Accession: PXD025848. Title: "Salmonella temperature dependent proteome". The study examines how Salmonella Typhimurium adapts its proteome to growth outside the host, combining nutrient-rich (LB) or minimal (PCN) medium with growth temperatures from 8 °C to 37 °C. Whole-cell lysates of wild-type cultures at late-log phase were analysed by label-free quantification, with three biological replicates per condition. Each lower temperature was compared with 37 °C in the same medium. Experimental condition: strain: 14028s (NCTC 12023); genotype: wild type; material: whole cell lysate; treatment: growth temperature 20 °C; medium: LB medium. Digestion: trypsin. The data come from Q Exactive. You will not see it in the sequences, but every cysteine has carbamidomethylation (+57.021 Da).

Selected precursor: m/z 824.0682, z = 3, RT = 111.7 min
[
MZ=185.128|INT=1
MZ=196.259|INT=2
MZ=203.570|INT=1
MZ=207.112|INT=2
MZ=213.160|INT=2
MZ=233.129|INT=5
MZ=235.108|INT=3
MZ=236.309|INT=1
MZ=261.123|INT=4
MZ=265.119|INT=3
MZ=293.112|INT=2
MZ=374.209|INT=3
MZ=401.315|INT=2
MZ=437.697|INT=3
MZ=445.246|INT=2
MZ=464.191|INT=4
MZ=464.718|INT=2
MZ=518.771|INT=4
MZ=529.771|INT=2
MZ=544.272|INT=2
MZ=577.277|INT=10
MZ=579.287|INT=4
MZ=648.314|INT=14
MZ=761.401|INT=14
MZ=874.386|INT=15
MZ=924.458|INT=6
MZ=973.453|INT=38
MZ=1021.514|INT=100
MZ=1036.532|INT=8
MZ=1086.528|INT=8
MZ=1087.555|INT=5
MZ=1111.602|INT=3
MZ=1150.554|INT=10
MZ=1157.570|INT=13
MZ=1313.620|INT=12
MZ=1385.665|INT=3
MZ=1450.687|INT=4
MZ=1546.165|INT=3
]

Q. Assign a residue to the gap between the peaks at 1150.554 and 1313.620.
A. The gap amounts to 163.066; the matching residue is tyrosine (Y) at residue mass 163.063.

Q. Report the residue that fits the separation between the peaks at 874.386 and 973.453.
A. Spacing 99.067 -> valine (V), residue mass 99.068.

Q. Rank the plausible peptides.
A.
  LSHTCFQVLAYEPYLALCER, probability 99%

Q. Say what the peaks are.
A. 185.128 = internal LA, 207.112 = internal AY-CO, 213.160 = internal VL, 233.129 = internal PY-CO, 235.108 = internal AY, 261.123 = internal PY, 265.119 = internal YE-CO, 293.112 = internal YE, 374.209 = internal PYL, 437.697 = b(7)++, 445.246 = internal PYLA, 464.191 = y(3), 577.277 = y(4), 579.287 = b(10)++, 648.314 = y(5), 761.401 = y(6), 874.386 = b(7), 924.458 = y(7), 973.453 = b(8), 1021.514 = y(8), 1086.528 = b(9), 1150.554 = y(9), 1157.570 = b(10), 1313.620 = y(10)

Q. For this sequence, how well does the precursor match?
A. Taking 824.0680 as the calculated m/z, the error equals +0.3 ppm.

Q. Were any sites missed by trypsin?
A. It has none.

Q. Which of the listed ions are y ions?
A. y3, y4, y5, y6, y7, y8, y9 and y10.

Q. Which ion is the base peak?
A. m/z 1021.514, ion y(8), the last 8 residues (PYLALCER), charge 1+.